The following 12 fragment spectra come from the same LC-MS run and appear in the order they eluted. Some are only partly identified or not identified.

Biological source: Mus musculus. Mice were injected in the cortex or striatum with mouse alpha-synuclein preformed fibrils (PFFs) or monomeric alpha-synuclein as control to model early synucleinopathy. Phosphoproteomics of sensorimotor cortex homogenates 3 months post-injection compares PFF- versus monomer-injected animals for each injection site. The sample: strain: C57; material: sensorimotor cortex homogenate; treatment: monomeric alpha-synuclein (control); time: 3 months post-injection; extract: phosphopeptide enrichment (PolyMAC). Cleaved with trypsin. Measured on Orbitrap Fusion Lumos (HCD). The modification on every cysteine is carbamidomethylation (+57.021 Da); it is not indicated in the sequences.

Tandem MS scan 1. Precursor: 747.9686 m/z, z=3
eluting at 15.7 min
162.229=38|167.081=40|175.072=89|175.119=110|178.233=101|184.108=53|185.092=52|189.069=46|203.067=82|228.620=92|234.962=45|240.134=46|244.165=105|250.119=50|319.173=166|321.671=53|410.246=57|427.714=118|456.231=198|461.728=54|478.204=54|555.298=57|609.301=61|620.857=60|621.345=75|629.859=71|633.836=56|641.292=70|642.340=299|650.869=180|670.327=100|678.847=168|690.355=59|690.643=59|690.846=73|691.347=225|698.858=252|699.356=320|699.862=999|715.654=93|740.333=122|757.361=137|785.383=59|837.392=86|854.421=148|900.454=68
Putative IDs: {"DSLS[+79.9663]T[+79.9663]HTSPSQSPN[+0.9840]SVHGSR": 0.75, "something else": 0.25}
Measured neutral mass: 2240.884 Da
Interpreted peaks: 175.119 y1, 319.173 y3, 456.231 y4, 228.620 y4^2, 555.298 y5, 642.340 y6, 321.671 y6^2, 757.361 y7, 854.421 y8, 427.714 y8^2, 203.067 b2, 740.333 y7-17, 837.392 y8-17, 175.072 a2

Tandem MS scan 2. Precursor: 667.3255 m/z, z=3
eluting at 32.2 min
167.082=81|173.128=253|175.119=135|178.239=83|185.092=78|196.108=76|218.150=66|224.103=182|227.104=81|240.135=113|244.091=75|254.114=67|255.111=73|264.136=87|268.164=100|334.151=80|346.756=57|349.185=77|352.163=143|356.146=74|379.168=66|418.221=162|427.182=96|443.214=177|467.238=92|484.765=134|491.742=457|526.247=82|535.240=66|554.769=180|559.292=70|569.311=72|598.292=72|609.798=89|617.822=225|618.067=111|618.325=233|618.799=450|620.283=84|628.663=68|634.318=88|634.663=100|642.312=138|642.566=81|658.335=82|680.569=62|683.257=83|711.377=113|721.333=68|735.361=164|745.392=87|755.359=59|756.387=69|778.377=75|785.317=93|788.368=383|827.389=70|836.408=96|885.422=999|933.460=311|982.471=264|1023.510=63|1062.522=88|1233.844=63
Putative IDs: {"LSRGDS[+79.9663]LKEPTSIADSSR selected as M+1": 0.60, "LS[+79.9663]RGDSLKEPTSIADSSR selected as M+1": 0.40}
Measured neutral mass: 1998.955 Da (M+1 peak)
Interpreted peaks (top candidate): 175.119 y1, 349.185 y3, 535.240 y5, 735.361 y7, 836.408 y8, 933.460 y9, 467.238 y9^2, 1062.522 y10, 598.292 b6-98, 711.377 b7-98, 484.765 b9-98^2, 173.128 a2, 634.318 prec-98^3

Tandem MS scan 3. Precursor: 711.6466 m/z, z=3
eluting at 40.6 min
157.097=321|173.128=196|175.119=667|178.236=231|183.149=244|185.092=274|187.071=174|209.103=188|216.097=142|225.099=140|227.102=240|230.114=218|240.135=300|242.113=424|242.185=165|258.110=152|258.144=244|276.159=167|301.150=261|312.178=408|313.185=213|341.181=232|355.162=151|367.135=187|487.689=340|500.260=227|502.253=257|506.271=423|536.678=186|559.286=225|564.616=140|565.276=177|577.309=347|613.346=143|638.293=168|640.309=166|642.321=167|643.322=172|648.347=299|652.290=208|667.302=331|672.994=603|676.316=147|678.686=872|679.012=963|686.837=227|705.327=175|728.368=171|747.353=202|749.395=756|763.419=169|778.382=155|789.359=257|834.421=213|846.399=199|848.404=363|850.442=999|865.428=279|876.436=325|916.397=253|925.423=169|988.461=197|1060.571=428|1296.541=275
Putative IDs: {"DNHSQADHS[+79.9663]PLTTAAPFSR selected as M+1": 0.55, "DNHS[+79.9663]QADHSPLTTAAPFSR selected as M+1": 0.35}
Measured neutral mass: 2131.918 Da (M+1 peak)
Interpreted peaks (top candidate): 175.119 y1, 506.271 y4, 577.309 y5, 648.347 y6, 749.395 y7, 850.442 y8, 1060.571 y10, 367.135 b3, 536.678 b9^2, 487.689 b9-98^2, 240.135 int(AAP), 341.181 int(TAAP)

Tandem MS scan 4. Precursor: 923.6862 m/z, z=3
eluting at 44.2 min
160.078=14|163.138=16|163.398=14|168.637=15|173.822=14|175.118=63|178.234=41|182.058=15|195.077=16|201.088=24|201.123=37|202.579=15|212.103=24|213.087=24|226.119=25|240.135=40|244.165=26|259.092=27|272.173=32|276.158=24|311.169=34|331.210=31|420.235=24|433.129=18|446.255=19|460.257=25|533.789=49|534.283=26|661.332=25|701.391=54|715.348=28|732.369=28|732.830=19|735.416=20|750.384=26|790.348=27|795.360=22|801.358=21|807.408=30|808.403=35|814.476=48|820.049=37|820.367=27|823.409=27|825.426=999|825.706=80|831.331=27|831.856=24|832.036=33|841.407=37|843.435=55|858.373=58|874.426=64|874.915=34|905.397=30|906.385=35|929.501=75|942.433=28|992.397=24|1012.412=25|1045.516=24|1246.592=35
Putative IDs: {"T[+79.9663]GESARS[+79.9663]EDDAAS[+79.9663]GEHDIQIEGVR": 0.35, "T[+79.9663]GES[+79.9663]ARSEDDAAS[+79.9663]GEHDIQIEGVR": 0.30, "TGES[+79.9663]ARS[+79.9663]EDDAAS[+79.9663]GEHDIQIEGVR": 0.20, "something else": 0.15}
Measured neutral mass: 2768.037 Da
Interpreted peaks (top candidate): 175.118 y1, 331.210 y3, 701.391 y6, 814.476 y7, 929.501 y8, 533.789 y9^2, 661.332 y12-98^2, 732.369 y14-98^2

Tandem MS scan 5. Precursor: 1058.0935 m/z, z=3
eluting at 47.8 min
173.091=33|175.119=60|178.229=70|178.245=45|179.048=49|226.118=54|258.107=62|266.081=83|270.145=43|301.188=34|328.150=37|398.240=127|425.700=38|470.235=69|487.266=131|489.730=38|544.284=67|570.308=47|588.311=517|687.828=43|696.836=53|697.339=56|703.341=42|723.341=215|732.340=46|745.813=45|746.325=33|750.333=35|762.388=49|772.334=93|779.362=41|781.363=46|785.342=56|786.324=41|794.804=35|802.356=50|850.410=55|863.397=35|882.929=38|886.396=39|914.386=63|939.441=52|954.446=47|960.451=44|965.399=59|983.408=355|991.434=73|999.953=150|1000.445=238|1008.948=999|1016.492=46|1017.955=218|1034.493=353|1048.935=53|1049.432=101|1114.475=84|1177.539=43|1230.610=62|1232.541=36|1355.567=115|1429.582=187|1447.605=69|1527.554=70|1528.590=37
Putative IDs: {"S[+79.9663]RSRTLS[+79.9663]QS[+79.9663]SESGTLPSGPPGHTMEVSC": 0.40, "SRSRT[+79.9663]LS[+79.9663]QSSESGT[+79.9663]LPSGPPGHTMEVSC": 0.20, "SRSRT[+79.9663]LS[+79.9663]QSSES[+79.9663]GTLPSGPPGHTMEVSC": 0.05, "something else": 0.35}
Measured neutral mass: 3171.259 Da
Interpreted peaks (top candidate): 179.048 y1, 266.081 y2, 1114.475 y10, 1355.567 y13, 785.342 y15^2, 1048.935 y20^2, 781.363 b6, 570.308 b5-98, 425.700 b7-98^2, 489.730 b8-98^2, 1049.432 y20^2 iso1

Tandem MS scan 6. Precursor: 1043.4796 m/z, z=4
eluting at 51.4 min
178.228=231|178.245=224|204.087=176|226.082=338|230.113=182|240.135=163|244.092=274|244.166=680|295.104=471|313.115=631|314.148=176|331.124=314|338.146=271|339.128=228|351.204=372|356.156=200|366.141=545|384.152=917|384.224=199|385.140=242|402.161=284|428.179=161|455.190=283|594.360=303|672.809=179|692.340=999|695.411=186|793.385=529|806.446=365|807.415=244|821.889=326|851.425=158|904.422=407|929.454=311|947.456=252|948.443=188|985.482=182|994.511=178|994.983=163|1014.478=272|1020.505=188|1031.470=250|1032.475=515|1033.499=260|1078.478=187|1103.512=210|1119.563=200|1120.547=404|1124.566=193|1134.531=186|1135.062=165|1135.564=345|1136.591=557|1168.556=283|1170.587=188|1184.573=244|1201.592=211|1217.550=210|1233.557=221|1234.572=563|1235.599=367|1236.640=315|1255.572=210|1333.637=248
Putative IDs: {"ENSAAPS[+79.9663]PGRPQSAS[+79.9663]PAKEEQKSETLVNAQQTPLGT[+79.9663]PK": 0.40, "ENSAAPS[+79.9663]PGRPQS[+79.9663]ASPAKEEQKSETLVNAQQTPLGT[+79.9663]PK": 0.10, "ENSAAPSPGRPQS[+79.9663]AS[+79.9663]PAKEEQKSETLVNAQQTPLGT[+79.9663]PK": 0.10, "ENSAAPS[+79.9663]PGRPQSASPAKEEQKS[+79.9663]ETLVNAQQTPLGT[+79.9663]PK": 0.10, "something else": 0.30}
Measured neutral mass: 4169.889 Da
Interpreted peaks (top candidate): 244.166 y2, 692.340 y6, 793.385 y7, 1120.547 y10, 1234.572 y11, 1333.637 y12, 1233.557 y33^3, 244.092 b2, 331.124 b3, 402.161 b4, 204.087 y3-18^2, 384.224 y4-98, 594.360 y6-98, 695.411 y7-98, 904.422 y8-17, 1032.475 y9-17, 1103.512 y10-17, 1136.591 y11-98, 1217.550 y11-17, 226.082 b2-18, 313.115 b3-18, 384.152 b4-18, 385.140 b4-17, 455.190 b5-18, 230.113 int(QT), 240.135 int(AAP), 314.148 int(NAQ)

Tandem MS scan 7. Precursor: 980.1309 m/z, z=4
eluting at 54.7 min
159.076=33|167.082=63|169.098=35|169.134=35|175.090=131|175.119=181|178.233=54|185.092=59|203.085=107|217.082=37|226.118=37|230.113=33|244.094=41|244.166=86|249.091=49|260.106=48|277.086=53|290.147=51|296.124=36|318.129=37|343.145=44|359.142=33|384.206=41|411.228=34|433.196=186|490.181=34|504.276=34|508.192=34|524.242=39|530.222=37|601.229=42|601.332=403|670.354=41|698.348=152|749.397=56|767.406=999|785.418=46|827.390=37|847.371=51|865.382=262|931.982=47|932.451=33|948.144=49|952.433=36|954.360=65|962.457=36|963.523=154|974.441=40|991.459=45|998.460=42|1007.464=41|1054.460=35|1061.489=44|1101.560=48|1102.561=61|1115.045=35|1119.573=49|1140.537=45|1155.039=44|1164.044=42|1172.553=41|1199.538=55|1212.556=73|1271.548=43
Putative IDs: {"MAGTM[+15.9949]ETSEMVNGAAEQRTS[+79.9663]S[+79.9663]KESS[+79.9663]PVPS[+79.9663]PTLDR": 0.25, "MAGTM[+15.9949]ETSEMVNGAAEQRT[+79.9663]SS[+79.9663]KESS[+79.9663]PVPS[+79.9663]PTLDR": 0.15, "MAGTM[+15.9949]ETSEMVNGAAEQRT[+79.9663]S[+79.9663]SKESS[+79.9663]PVPS[+79.9663]PTLDR": 0.15, "MAGTM[+15.9949]ETSEMVNGAAEQRTS[+79.9663]S[+79.9663]KES[+79.9663]SPVPS[+79.9663]PTLDR": 0.05, "something else": 0.40}
Measured neutral mass: 3916.494 Da
Interpreted peaks (top candidate): 175.119 y1, 290.147 y2, 504.276 y4, 601.332 y5, 865.382 y7, 433.196 y7^2, 1061.489 y9, 203.085 b2, 260.106 b3, 508.192 b5, 954.360 b9, 670.354 y6-98, 767.406 y7-98, 847.371 y7-18, 384.206 y7-98^2, 963.523 y9-98, 343.145 b4-18, 490.181 b5-18, 175.090 a2, 159.076 int(GT), 217.082 int(SE), 230.113 int(AGT), 249.091 int(TM[+15.9949]), 277.086 int(M[+15.9949]E), 318.129 int(ETS)

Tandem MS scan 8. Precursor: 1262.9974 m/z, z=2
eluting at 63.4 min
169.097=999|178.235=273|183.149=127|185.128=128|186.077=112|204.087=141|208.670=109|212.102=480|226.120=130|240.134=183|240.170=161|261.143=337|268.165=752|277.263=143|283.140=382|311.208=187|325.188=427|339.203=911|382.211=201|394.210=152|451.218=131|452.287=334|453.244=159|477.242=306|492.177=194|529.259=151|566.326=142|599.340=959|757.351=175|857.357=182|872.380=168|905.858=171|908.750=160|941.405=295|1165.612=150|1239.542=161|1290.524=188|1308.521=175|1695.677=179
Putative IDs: {"EKEAAGGNDS[+79.9663]S[+79.9663]GATS[+79.9663]PINPAVALE": 0.35, "EKEAAGGNDS[+79.9663]SGAT[+79.9663]S[+79.9663]PINPAVALE": 0.25, "EKEAAGGNDSS[+79.9663]GAT[+79.9663]S[+79.9663]PINPAVALE": 0.20, "EKEAAGGNDS[+79.9663]S[+79.9663]GAT[+79.9663]SPINPAVALE": 0.05}
Measured neutral mass: 2523.980 Da
Interpreted peaks (top candidate): 261.143 y2, 599.340 y6, 529.259 b5, 757.351 b8, 872.380 b9, 240.134 b2-18, 941.405 b10-98, 268.165 int(PAV), 283.140 int(NPA), 325.188 int(PIN), 339.203 int(PAVA), 382.211 int(NPAV), 452.287 int(PAVAL)

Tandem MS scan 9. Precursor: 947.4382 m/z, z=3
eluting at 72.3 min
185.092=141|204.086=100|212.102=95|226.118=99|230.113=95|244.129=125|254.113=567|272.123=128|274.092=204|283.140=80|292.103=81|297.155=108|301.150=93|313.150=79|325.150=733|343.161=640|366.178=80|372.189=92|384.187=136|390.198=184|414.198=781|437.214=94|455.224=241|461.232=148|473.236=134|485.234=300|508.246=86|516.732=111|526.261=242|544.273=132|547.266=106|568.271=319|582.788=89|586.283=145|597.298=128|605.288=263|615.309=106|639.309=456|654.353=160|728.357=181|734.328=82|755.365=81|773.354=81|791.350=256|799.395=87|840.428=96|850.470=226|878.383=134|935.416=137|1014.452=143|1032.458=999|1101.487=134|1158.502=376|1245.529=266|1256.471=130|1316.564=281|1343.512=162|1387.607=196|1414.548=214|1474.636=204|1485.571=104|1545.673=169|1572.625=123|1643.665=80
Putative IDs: {"VNEAAPEKPQEDSGTAGGISSTS[+79.9663]ASVNR selected as M+1": 0.10, "VNEAAPEKPQEDSGTAGGISSTSAS[+79.9663]VNR selected as M+1": 0.10, "VNEAAPEKPQEDSGTAGGISS[+79.9663]TSASVNR selected as M+1": 0.05, "something else": 0.75}
Measured neutral mass: 2839.293 Da (M+1 peak)
Interpreted peaks (top candidate): 1101.487 y10, 1158.502 y11, 1387.607 y14, 343.161 b3, 414.198 b4, 485.234 b5, 597.298 b11^2, 615.309 y6-98, 325.150 b3-18, 212.102 int(GTA-18), 230.113 int(GTA), 254.113 int(EAA-18), 272.123 int(EAA), 283.140 int(SVN-18), 301.150 int(SVN), 372.189 int(ASVN)

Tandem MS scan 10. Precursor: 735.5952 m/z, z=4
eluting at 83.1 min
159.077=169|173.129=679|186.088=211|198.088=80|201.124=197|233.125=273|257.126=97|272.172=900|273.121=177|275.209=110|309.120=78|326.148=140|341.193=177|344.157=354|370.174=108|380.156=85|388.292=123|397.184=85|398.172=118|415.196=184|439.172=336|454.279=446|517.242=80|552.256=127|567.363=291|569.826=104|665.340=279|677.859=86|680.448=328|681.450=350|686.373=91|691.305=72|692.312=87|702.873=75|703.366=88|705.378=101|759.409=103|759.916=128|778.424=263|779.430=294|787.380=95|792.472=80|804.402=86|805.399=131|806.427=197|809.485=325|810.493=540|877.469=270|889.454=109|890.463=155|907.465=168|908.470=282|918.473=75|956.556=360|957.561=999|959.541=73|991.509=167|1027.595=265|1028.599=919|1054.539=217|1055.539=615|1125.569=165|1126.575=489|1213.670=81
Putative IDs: {"SLS[+79.9663]TSGESLY[+79.9663]HVLGLDKNATSDDIKK selected as M+1": 0.15, "SLSTS[+79.9663]GESLY[+79.9663]HVLGLDKNATSDDIKK selected as M+1": 0.15, "SLST[+79.9663]SGESLY[+79.9663]HVLGLDKNATSDDIKK selected as M+1": 0.10, "SLS[+79.9663]TSGES[+79.9663]LYHVLGLDKNATSDDIKK selected as M+1": 0.05, "something else": 0.55}
Measured neutral mass: 2938.352 Da (M+1 peak)
Interpreted peaks (top candidate): 275.209 y2, 388.292 y3, 705.378 y6, 806.427 y7, 877.469 y8, 991.509 y9, 702.873 y13^2, 759.409 y14^2, 1055.539 y18^2, 201.124 b2, 173.129 a2, 759.916 y14^2 iso1

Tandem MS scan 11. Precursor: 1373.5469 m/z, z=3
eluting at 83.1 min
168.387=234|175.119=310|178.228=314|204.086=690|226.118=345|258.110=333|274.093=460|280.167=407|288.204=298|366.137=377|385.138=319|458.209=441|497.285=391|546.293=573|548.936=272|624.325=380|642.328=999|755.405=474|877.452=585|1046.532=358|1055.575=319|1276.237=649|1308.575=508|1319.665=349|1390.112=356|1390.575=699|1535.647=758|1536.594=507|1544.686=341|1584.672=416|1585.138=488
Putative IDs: {"SPLCLALPGHPGALEGRPEEDEDT[+79.9663]EDS[+79.9663]EES[+79.9663]DEELR": 0.45, "something else": 0.55}
Measured neutral mass: 4117.619 Da
Interpreted peaks: 175.119 y1, 288.204 y2, 546.293 y4, 458.209 b4, 642.328 b6, 755.405 b7, 1046.532 b10, 280.167 b3-18, 624.325 b6-18, 226.118 int(PGA)

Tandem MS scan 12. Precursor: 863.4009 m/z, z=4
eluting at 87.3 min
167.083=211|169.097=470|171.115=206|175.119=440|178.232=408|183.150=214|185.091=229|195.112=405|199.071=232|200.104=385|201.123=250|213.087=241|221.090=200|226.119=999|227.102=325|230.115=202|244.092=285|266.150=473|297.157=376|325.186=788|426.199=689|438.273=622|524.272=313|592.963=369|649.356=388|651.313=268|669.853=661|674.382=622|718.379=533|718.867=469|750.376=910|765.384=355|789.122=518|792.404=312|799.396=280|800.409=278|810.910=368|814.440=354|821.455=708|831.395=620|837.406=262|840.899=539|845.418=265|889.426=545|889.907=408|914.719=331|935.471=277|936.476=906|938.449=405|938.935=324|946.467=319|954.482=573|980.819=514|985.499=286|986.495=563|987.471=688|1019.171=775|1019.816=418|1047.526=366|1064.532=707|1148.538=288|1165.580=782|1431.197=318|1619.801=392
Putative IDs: {"GAAPPPAASGHRELALS[+79.9663]S[+79.9663]PEDLTQDFEELKR selected as M+1": 0.50, "GAAPPPAAS[+79.9663]GHRELALSS[+79.9663]PEDLTQDFEELKR selected as M+1": 0.25, "GAAPPPAAS[+79.9663]GHRELALS[+79.9663]SPEDLTQDFEELKR selected as M+1": 0.10}
Measured neutral mass: 3449.574 Da (M+1 peak)
Interpreted peaks (top candidate): 175.119 y1, 674.382 y5, 821.455 y6, 936.476 y7, 1064.532 y8, 1165.580 y9, 1619.801 y13, 200.104 b3, 297.157 b4, 1047.526 y8-17, 1148.538 y9-17, 1431.197 y25-98^2, 230.115 int(AAS), 266.150 int(APP)